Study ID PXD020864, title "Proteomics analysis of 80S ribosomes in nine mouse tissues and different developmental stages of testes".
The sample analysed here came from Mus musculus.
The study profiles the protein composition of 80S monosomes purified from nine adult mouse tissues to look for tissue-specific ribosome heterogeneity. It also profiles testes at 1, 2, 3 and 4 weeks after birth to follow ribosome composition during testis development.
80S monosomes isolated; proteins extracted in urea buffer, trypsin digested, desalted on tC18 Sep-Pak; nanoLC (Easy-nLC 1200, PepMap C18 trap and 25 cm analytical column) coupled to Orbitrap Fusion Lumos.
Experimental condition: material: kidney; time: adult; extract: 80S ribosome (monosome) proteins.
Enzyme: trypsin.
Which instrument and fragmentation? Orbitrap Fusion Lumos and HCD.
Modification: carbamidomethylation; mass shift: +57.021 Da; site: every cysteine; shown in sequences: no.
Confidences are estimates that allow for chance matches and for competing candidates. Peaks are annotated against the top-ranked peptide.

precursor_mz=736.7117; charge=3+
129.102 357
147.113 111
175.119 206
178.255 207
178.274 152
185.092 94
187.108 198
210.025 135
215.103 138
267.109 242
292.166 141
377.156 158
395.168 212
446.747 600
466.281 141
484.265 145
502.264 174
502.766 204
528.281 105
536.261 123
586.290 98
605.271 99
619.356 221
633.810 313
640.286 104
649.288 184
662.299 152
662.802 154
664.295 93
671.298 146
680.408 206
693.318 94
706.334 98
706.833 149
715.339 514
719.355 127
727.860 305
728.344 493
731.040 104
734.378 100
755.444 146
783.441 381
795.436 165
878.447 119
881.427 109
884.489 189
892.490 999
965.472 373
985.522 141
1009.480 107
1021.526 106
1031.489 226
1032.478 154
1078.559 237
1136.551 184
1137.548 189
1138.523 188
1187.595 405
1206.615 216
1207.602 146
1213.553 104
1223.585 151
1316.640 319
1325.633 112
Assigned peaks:
m/z 175.12: y1
m/z 466.28: y3
m/z 680.41: y5
m/z 795.44: y6
m/z 892.49: y7
m/z 446.75: y7^2
m/z 1021.53: y8
m/z 1136.55: y9
m/z 1223.59: y10
m/z 215.10: b2
m/z 783.44: b7
m/z 884.49: b8
m/z 985.52: b9
m/z 1187.60: b11
m/z 1316.64: b12
m/z 502.26: y8-H2O^2
m/z 484.27: b9-H2O^2
m/z 528.28: b10-NH3^2
m/z 187.11: a2
m/z 755.44: a7
m/z 731.04: parent-NH3^3
m/z 502.77: y8-H2O^2 isotope
m/z 1137.55: y9 isotope
Suggested sequence: DVTRPTITTSDEPDTLYKR
ID confidence: 99%
Other contenders: none close
Elemental formula: C94H154N26O35 | Calculated mass: 2207.1070 Da | Precursor error: +2.8 ppm | Bonds covered: 11 of 18 | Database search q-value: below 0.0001 | Precursor neutral mass: 2207.113 Da | Stretches of unproven order: D1-V2, T3-I7, T15-L16, Y17-K18